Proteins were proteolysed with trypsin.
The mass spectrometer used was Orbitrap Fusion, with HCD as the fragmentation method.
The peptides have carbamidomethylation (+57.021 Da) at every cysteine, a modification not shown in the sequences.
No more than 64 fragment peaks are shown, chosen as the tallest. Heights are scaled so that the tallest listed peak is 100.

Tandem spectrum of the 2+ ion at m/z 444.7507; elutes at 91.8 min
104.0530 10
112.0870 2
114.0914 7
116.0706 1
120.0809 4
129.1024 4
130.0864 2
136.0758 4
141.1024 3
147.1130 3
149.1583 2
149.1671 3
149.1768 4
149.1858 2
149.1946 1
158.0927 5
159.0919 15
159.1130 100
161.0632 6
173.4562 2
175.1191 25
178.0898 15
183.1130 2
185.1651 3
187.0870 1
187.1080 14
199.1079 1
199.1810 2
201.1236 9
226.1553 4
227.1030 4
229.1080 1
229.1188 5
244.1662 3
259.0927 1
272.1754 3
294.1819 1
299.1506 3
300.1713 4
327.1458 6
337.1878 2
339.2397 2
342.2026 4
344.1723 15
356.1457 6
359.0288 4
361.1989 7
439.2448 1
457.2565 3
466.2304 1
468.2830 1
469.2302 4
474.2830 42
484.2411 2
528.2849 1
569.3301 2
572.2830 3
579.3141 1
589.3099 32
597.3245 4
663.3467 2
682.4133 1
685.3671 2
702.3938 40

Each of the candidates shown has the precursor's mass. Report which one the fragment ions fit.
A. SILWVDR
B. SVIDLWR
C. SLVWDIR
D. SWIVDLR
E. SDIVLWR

Final answer: B, SVIDLWR. Matched b and y ion counts: 2 for A, 6 for B, 3 for C, 1 for D and 3 for E.

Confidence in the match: 99%
Fragment matches:
175.12,y1
361.20,y2
474.28,y3
589.31,y4
702.39,y5
187.11,b2
158.09,y1-NH3
344.17,y2-NH3
457.26,y3-NH3
572.28,y4-NH3
685.37,y5-NH3
159.11,a2
201.12,internal-ID-CO
229.12,internal-ID
272.18,internal-LW-CO
300.17,internal-LW
342.20,internal-IDL
528.28,internal-IDLW
112.09,imm. R-NH3
159.09,imm. W